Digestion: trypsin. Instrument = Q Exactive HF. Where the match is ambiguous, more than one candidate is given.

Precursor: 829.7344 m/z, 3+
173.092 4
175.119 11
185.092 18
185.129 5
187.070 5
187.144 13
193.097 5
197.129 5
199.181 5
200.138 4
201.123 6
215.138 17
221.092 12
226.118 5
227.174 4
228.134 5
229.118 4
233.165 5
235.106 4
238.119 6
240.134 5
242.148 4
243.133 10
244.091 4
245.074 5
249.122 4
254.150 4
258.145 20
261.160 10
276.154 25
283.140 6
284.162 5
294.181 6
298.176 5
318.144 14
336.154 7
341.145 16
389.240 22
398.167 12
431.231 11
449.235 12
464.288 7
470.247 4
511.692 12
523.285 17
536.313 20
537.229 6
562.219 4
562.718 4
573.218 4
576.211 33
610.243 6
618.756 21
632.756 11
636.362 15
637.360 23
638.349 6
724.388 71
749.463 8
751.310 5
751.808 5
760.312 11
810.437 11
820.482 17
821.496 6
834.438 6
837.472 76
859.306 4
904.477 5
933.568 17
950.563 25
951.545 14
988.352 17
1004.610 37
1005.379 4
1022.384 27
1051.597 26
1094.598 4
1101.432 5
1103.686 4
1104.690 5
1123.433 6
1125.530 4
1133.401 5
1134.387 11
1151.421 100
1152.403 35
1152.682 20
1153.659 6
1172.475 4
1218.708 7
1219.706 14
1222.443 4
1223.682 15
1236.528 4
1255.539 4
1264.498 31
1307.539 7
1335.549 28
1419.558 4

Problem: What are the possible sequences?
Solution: YGNDDDRADEIATTLLSTFLEK (99%)

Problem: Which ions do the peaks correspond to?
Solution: 276.15 [y2+]; 389.24 [y3+]; 536.31 [y4+]; 637.36 [y5+]; 724.39 [y6+]; 837.47 [y7+]; 950.56 [y8+]; 1051.60 [y9+]; 1223.68 [y11+]; 904.48 [y16++]; 221.09 [b2+]; 1022.38 [b9+]; 511.69 [b9++]; 1151.42 [b10+]; 576.21 [b10++]; 1264.50 [b11+]; 632.76 [b11++]; 1335.55 [b12+]; 258.15 [y2-H2O+]; 1125.53 [y20-NH3++]; 1133.40 [b10-H2O+]; 1134.39 [b10-NH3+]; 1419.56 [b13-NH3+]; 760.31 [b14-H2O++]; 193.10 [a2+]; 1123.43 [a10+]; 1307.54 [a12+]; 173.09 [AT internal]; 185.13 [IA internal]; 187.07 [AD internal]; 187.14 [TL-CO internal]; 197.13 [TL-H2O internal]; 199.18 [LL-CO internal]; 201.12 [LS internal]; 215.14 [TL internal]; 227.17 [LL internal]; 233.17 [FL-CO internal]; 243.13 [EI internal]; 245.07 [DE internal]; 249.12 [TF internal]; 261.16 [FL internal]; 318.14 [STF-H2O internal]; 336.15 [STF internal]

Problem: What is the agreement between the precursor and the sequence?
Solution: The calculated m/z is 829.7344, so the error is 0.0 ppm.

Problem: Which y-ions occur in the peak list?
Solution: y2, y3, y4, y5, y6, y7, y8, y9, y11 and y16.

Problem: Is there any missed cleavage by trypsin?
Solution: 1 missed, following R7.